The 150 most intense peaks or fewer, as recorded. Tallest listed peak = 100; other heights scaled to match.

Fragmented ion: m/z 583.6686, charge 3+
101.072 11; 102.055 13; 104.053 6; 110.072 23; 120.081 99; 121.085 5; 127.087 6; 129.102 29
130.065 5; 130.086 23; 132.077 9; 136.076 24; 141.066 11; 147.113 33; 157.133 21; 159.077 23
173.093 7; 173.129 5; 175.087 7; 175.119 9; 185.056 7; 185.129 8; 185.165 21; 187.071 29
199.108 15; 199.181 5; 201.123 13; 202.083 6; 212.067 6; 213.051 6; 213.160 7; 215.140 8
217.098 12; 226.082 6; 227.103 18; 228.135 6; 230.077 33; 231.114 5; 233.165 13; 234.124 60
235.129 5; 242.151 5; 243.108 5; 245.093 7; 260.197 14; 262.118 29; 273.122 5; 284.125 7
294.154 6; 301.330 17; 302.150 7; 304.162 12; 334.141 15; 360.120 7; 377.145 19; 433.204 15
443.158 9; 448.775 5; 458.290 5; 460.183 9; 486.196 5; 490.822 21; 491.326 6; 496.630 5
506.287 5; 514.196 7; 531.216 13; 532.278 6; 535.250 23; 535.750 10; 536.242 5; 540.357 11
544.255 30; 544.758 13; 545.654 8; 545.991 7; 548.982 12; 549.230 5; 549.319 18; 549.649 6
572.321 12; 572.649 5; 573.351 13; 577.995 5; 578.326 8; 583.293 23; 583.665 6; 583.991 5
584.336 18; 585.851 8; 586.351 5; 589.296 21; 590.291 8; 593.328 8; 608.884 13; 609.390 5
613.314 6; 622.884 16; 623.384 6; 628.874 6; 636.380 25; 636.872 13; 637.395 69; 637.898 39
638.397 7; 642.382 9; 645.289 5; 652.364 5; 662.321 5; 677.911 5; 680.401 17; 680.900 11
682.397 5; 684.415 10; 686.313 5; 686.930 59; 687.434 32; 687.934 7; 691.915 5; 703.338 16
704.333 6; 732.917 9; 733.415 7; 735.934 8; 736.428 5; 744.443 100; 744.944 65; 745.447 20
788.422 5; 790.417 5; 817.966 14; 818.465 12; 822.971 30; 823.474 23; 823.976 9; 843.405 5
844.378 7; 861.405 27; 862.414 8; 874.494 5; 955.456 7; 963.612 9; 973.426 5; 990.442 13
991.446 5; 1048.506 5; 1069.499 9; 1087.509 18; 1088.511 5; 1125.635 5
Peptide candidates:
1) NFDVGHVPIRLPRTK (confidence 99%)
Elemental formula: C79H129N25O20; Error: -0.3 ppm; Source protein: Methionine aminopeptidase 2 (Metap2, O08663); Location: 386-400; Taxon: Mus musculus; Measured neutral mass: 1747.984 Da
Peaks accounted for: 147.113 y1, 490.822 y8++, 540.357 y9++, 608.884 y10++, 637.395 y11++, 686.930 y12++, 458.290 y12+++, 744.443 y13++, 496.630 y13+++, 545.654 y14+++, 262.118 b2, 377.145 b3, 129.102 y1-H2O, 130.086 y1-NH3, 963.612 y8-NH3, 735.934 y13-NH3++, 245.093 b2-NH3, 360.120 b3-NH3, 234.124 a2, 577.995 prec-NH3+++, 583.665 prec+++, 294.154 VGH internal, 110.072 H immonium, 120.081 F immonium, 121.085 F immonium isotope, 235.129 a2 isotope, 491.326 y8++ isotope, 545.991 y14+++ isotope, 578.326 prec-NH3+++ isotope, 609.390 y10++ isotope, 637.898 y11++ isotope, 638.397 y11++ 2nd isotope, 687.434 y12++ isotope, 687.934 y12++ 2nd isotope, 744.944 y13++ isotope, 745.447 y13++ 2nd isotope
Probable second peptide in the scan: DNFTAIPEGTNGVEER (3+, m/z 583.60): 175.119 y1, 230.077 b2, 304.162 y2, 433.204 y3, 549.230 b5, 589.296 y5, 703.338 y6, 861.405 y8, 990.442 y9

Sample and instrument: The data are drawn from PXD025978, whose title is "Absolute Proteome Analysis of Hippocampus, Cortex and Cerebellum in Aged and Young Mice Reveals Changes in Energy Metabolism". This sample is of Mus musculus origin. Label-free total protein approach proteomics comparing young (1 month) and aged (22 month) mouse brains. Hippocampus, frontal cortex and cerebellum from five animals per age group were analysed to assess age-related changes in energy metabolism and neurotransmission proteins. Sample conditions: strain: C57BL/10J; extract: SDS lysate, MED FASP LysC and trypsin digest. Proteins were subjected to digestion with trypsin. Fragmentation: HCD; instrument: Q Exactive HF.